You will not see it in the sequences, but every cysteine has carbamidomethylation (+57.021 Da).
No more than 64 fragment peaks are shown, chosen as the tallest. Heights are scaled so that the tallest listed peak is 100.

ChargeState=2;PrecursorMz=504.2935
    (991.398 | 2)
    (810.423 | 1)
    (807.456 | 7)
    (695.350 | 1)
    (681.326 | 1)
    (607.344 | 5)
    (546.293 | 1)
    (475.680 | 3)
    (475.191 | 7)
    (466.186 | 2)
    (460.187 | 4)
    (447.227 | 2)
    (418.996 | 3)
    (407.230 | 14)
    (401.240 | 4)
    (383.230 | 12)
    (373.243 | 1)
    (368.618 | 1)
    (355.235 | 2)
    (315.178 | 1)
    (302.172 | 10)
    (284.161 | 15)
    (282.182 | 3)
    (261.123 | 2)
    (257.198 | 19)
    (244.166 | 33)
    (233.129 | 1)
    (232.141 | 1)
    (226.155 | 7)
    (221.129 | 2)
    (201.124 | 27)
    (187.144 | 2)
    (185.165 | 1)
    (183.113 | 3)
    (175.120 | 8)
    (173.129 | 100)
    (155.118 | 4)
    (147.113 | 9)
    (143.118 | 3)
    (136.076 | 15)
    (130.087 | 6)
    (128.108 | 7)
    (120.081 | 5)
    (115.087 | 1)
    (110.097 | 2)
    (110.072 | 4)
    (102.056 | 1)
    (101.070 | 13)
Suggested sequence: TVTVTVYPK [firm, 99%]
Error: +2.5 ppm; Matched intensity: 72%; Cleavages seen: 6 of 8; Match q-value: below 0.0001; From protein: Uncharacterized protein (HMPREF9195_00219, A0AA87NRF9); Location: 496-504
Interpreted peaks: 147.113: y1 | 244.166: y2 | 407.230: y3 | 607.344: y5 | 807.456: y7 | 201.124: b2 | 302.172: b3 | 401.240: b4 | 130.087: y1-NH3 | 226.155: y2-H2O | 183.113: b2-H2O | 284.161: b3-H2O | 383.230: b4-H2O | 173.129: a2 | 373.243: a4 | 233.129: YP-CO internal | 261.123: YP internal | 136.076: Imm-Y

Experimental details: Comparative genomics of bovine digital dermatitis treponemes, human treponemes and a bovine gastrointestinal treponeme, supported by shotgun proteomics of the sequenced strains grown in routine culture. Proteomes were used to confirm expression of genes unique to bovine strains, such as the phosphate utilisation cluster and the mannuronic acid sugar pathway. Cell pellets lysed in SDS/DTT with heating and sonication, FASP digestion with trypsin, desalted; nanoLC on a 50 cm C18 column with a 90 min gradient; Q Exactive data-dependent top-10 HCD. Sample details: material: cell pellet. Digestion enzyme: trypsin. Mass spectrometer: Q Exactive.